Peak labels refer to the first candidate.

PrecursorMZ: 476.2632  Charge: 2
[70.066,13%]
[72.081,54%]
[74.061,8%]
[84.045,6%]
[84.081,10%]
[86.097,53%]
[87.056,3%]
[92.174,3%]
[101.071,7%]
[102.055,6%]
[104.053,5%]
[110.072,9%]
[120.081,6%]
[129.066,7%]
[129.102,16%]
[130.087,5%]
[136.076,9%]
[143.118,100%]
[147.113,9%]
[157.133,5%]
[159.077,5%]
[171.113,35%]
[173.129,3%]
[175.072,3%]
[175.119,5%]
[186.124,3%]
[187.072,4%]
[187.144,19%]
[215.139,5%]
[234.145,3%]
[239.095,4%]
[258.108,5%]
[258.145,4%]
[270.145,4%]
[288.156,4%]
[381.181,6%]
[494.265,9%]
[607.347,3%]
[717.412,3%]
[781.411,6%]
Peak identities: 147.113: y_1 | 234.145: y_2 | 381.181: y_3 | 494.265: y_4 | 607.347: y_5 | 781.411: y_7 | 171.113: b_2 | 258.145: b_3 | 129.102: y_1-H2O | 130.087: y_1-NH3 | 717.412: y_7-CH4SO | 143.118: a_2 | 175.072: internal-SS | 270.145: internal-SSI-H2O | 288.156: internal-SSI | 72.081: Imm-V | 84.081: Imm-K-NH3 | 86.097: Imm-L/I | 104.053: Imm-M
Proposed sequence: AVSSILM(ox)SK (0.99)
Modifications: oxidation on M7
Error: +1.2 ppm
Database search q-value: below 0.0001
Protein match: Aldehyde-alcohol dehydrogenase (adhE, B6ENP6)
Species: Aliivibrio salmonicida
Observed mass: 950.512 Da
Order not shown by the fragments: A1-V2

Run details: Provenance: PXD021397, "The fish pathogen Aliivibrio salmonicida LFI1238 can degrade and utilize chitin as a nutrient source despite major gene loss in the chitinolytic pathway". The biological material was derived from Aliivibrio salmonicida LFI1238. Sample details: strain: LFI1238; medium: minimal medium with 1% beta-chitin as sole carbon source; time: mid-exponential phase. The protease used was trypsin. Fragmentation was carried out by HCD, with Q Exactive as the instrument.